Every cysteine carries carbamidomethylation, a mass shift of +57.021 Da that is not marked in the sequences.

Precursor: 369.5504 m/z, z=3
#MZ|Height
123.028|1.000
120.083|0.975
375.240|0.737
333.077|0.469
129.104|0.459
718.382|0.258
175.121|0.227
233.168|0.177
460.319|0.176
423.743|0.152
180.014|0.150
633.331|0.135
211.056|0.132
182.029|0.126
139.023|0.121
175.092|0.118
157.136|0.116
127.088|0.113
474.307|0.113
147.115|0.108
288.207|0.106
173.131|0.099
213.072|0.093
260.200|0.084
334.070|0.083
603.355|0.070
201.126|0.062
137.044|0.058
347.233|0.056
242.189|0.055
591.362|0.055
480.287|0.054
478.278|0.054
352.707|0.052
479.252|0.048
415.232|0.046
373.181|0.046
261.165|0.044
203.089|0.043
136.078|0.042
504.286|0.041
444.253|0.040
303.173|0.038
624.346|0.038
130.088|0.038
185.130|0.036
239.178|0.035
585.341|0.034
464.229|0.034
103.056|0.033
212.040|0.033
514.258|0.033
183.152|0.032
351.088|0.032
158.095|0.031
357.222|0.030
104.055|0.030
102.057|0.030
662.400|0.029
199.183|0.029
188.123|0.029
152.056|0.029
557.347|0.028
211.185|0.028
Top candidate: FLKDEVSIR 99%
Modifications: none; Chemical formula: C50H83N13O15; Matched intensity: 44%; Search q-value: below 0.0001; Order not shown by the fragments: none
Matched peaks:
102.057: immonium E
120.083: immonium F
158.095: y1-17
173.131: int(SI-28)
175.121: y1
188.123: y3^2
201.126: int(SI)
233.168: a2
242.189: int(LK)
261.165: b2
288.207: y2
375.240: y3
415.232: y7-17^2
423.743: y7^2
474.307: y4
480.287: y8^2
504.286: b4
585.341: y5-18
603.355: y5
633.331: b5
718.382: y6

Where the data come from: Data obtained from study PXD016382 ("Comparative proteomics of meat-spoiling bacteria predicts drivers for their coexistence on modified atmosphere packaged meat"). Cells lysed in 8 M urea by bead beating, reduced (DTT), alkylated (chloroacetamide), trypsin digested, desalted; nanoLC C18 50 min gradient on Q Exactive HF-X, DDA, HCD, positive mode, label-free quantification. Experimental condition: material: bacterial cells; medium: meat simulation medium; time: exponential growth phase. Digestion protease: trypsin. Instrument: Q Exactive HF-X; fragmentation: HCD.